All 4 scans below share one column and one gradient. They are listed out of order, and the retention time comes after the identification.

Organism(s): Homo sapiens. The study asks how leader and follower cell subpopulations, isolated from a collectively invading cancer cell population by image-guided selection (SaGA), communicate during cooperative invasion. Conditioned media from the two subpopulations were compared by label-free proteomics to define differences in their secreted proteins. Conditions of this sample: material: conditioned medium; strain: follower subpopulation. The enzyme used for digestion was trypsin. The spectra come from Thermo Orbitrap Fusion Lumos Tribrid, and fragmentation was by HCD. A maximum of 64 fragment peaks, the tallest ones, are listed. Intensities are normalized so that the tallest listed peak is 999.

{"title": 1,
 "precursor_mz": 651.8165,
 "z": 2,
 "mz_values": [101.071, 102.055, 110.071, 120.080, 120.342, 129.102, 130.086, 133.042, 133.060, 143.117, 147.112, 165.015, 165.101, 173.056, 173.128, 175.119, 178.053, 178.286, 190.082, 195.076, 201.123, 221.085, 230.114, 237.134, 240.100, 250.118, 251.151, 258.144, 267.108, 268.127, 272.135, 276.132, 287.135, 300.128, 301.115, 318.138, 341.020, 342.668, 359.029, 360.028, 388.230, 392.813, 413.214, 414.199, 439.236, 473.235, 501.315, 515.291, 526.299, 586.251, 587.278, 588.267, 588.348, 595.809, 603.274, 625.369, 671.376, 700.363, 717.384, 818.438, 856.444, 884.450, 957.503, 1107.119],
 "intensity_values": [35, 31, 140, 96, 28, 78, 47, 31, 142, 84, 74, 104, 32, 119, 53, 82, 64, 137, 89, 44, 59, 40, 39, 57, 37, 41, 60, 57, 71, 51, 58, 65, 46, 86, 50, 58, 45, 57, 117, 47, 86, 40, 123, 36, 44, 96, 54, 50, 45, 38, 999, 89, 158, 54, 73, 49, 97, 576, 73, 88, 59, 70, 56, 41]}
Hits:
#1 SIRDDIPSTQGN - firm, 99%
Interpreted peaks:
101.071  immonium Q
133.060  y1
173.056  y2-NH3
173.128  a2
190.082  y2
201.123  b2
230.114  internal TQ
272.135  internal RD
287.135  internal TQG
300.128  y3-H2O
301.115  y3-NH3
318.138  y3
414.199  internal PSTQ
586.251  y6-NH3
587.278  b5
603.274  y6
700.363  b6
884.450  b8
tR = 13.7 min

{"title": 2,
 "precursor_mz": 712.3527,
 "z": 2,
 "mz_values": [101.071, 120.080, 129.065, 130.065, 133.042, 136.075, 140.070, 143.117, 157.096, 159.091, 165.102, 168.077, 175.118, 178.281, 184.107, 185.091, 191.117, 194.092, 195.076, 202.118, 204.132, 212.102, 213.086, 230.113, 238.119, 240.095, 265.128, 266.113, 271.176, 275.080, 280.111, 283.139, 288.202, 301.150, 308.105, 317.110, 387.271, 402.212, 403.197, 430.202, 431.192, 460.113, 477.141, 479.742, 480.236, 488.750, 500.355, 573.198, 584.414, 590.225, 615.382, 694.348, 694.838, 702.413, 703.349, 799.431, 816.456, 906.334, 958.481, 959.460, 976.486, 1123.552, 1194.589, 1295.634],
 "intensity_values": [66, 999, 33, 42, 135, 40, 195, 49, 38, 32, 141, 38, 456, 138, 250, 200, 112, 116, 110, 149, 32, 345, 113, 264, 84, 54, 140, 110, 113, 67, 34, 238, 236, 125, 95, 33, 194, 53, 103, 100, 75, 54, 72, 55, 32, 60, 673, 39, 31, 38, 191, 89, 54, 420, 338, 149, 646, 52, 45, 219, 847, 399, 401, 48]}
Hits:
#1 QTAFC[+57.0215]NSDLVIR - firm, 99%
Interpreted peaks:
101.071  a1
120.080  immonium F
133.042  immonium C(cam)
175.118  y1
202.118  a2
212.102  b2-H2O
213.086  b2-NH3
230.113  b2
271.176  y2-NH3
275.080  internal C[+57.0215]N
280.111  internal FC[+57.0215]-CO
283.139  b3-H2O
288.202  y2
301.150  b3
308.105  internal FC[+57.0215]
317.110  internal NSD
387.271  y3
431.192  b4-NH3
477.141  internal C[+57.0215]NSD
479.742  y8-H2O++
480.236  y8-NH3++
488.750  y8++
500.355  y4
615.382  y5
702.413  y6
703.349  p-H2O++
799.431  y7-NH3
816.456  y7
906.334  b8-H2O
958.481  y8-H2O
959.460  y8-NH3
976.486  y8
1123.552  y9
1194.589  y10
1295.634  y11
tR = 27.1 min

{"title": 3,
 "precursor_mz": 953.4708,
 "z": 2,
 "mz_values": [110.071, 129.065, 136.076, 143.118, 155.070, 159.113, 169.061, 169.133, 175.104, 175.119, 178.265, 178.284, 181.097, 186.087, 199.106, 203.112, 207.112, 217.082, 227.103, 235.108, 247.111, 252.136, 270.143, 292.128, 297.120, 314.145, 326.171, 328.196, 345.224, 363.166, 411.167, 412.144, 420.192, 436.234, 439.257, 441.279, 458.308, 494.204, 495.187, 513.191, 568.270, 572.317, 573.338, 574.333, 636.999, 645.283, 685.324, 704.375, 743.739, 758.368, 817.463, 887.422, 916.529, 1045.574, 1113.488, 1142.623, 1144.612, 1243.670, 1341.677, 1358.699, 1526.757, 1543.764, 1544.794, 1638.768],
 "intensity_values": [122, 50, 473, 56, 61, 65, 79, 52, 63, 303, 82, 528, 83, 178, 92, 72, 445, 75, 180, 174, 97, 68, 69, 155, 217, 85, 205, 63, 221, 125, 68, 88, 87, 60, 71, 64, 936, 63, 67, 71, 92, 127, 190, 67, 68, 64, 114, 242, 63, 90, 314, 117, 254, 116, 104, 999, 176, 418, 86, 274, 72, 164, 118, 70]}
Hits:
#1 AYQGQDTPEVLMDIGLR - firm, 99%
Interpreted peaks:
136.076  immonium Y
175.119  y1
181.097  internal TP-H2O
186.087  internal QG
199.106  internal TP
207.112  a2
217.082  internal DT
227.103  internal PE
235.108  b2
292.128  internal YQ
314.145  internal QGQ
326.171  internal PEV
328.196  y3-NH3
345.224  y3
363.166  b3
420.192  b4
439.257  internal PEVL
441.279  y4-NH3
458.308  y4
573.338  y5
685.324  internal PEVLMD
704.375  y6
817.463  y7
916.529  y8
1045.574  y9
1142.623  y10
1243.670  y11
1341.677  y12-NH3
1358.699  y12
1526.757  y14-NH3
1543.764  y14
tR = 48.6 min

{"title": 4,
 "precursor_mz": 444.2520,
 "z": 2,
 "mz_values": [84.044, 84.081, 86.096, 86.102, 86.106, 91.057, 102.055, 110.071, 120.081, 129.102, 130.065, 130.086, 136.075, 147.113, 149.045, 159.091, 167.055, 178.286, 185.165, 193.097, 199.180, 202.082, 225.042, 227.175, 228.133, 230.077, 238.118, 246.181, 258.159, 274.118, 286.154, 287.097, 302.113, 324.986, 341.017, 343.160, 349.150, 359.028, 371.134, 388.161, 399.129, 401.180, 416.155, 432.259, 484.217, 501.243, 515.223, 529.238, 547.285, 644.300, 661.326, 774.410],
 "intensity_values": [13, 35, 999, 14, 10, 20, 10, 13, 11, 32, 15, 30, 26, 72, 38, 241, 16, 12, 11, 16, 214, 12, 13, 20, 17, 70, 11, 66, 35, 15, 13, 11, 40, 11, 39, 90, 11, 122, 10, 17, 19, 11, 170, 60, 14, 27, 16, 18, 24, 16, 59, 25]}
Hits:
#1 IINDWVK - firm, 99%
Interpreted peaks:
84.081  immonium K-NH3
86.096  immonium L/I
129.102  y1-H2O
130.086  y1-NH3
147.113  y1
159.091  immonium W
199.180  a2
202.082  internal ND-CO
227.175  b2
228.133  internal IN
230.077  internal ND
246.181  y2
258.159  internal WV-CO
274.118  internal DW-CO
286.154  internal WV
302.113  internal DW
343.160  internal IND
401.180  internal DWV
416.155  internal NDW
432.259  y3
515.223  internal NDWV
529.238  internal INDW
547.285  y4
644.300  y5-NH3
661.326  y5
774.410  y6
tR = 19.7 min